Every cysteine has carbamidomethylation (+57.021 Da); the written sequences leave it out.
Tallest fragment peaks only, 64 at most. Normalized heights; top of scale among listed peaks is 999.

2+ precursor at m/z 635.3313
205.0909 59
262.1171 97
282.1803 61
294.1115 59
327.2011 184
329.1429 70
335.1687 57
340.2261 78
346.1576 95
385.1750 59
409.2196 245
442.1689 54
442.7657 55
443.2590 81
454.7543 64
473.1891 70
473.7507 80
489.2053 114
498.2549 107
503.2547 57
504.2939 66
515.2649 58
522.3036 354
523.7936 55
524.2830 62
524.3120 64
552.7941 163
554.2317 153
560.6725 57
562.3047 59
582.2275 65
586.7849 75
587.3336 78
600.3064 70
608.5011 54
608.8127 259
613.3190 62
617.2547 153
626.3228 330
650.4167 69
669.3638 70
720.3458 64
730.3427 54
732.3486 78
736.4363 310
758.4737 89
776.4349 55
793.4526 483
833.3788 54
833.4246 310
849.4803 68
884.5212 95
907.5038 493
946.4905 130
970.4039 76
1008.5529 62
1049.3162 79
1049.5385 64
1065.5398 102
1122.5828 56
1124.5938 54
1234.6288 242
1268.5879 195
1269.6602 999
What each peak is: 262.1171 (b3), 409.2196 (y3), 504.2939 (y4-H2O), 522.3036 (y4), 524.2830 (y10-H2O^2), 552.7941 (y11-H2O^2), 626.3228 (precursor-H2O^2), 730.3427 (b8-H2O), 736.4363 (y6), 776.4349 (y7-NH3), 793.4526 (y7), 907.5038 (y8), 1008.5529 (y9), 1122.5828 (y11), 1269.6602 (precursor)
Assignment: FGGTNGTLIFSR [99%]
Chemical formula: C57H88N16O17; Theoretical neutral mass: 1268.6513 Da; Matched intensity: 46%; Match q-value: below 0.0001; Precursor neutral mass: 1268.648 Da; Specificity: one end was not made by the enzyme

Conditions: Sample organism: Caulobacter vibrioides NA1000. Sample details: strain: NA1000; medium: PYE. Protease used: trypsin. Acquired on timsTOF Pro.